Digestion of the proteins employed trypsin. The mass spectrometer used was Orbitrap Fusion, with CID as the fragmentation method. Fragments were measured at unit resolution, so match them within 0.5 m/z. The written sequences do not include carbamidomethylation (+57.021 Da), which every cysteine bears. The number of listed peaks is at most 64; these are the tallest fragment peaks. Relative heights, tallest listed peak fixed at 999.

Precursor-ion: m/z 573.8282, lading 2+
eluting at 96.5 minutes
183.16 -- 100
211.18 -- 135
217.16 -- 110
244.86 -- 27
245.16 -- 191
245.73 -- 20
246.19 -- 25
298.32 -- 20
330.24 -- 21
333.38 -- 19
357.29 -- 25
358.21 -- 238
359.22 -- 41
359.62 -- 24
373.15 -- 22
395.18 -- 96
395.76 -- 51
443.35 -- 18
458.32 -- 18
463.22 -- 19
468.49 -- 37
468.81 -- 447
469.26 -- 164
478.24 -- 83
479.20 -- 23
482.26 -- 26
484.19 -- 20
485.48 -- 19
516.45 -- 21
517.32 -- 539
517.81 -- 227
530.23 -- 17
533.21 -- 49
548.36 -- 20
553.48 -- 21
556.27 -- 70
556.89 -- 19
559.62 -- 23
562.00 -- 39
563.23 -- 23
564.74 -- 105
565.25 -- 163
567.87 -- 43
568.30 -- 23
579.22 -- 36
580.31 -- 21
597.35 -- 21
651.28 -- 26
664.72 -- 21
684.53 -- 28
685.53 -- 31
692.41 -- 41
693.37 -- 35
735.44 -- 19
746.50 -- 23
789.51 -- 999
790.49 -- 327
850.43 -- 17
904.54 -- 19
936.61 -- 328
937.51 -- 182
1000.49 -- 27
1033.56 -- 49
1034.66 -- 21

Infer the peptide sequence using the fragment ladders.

Precursor neutral mass is 1145.642 Da (m/z 573.8282, charge state 2+).

Series: y; read from: C-terminus; start: water plus a proton (19.018):
y? 478.24: +459.22 = an open gap
y? 579.22: +100.98 = T
y? 692.41: +113.19 = L/I
y? 789.51: +97.10 = P
y? 936.61: +147.10 = F
y? 1033.56: +96.95 = P
Whole peptide (MH+) minus the last y ion: 113.09 = L/I

b series (read from the N-terminus; start 1.007, a proton):
b2 211.18: +210.17 = a gap that fits L/I + P (order open)
b3 358.21: +147.03 = F
b5 568.30: +210.09 = a gap that fits L/I + P (order open)
b? 1000.49: +432.19 = an open gap
Going from the last b ion to the whole peptide (MH+ minus water): 128.15 = K/Q

The complement of y 478.24 lies 331.07 from b 1000.49: an open gap

Together the steps give LPFPLT<gap 331.07>(K/Q), with each open stretch written as its mass. Each L may be isoleucine.

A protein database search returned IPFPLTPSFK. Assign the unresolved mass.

331.07 Da is PSF, whose residues add up to 331.153.
The whole peptide comes to 1145.648 Da, against 1145.642 measured.

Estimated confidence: very high
Assignments: 183.16 (a2) | 211.18 (b2) | 330.24 (a3) | 358.21 (b3) | 359.22 (b3 M+1) | 395.18 (y7^2+) | 468.81 (y8^2+) | 478.24 (y4) | 479.20 (y4 M+1) | 517.32 (y9^2+) | 564.74 (precursor-18^2+) | 568.30 (b5) | 579.22 (y5) | 692.41 (y6) | 789.51 (y7) | 790.49 (y7 M+1) | 936.61 (y8) | 937.51 (y8 M+1) | 1000.49 (b9) | 1033.56 (y9) | 1034.66 (y9 M+1)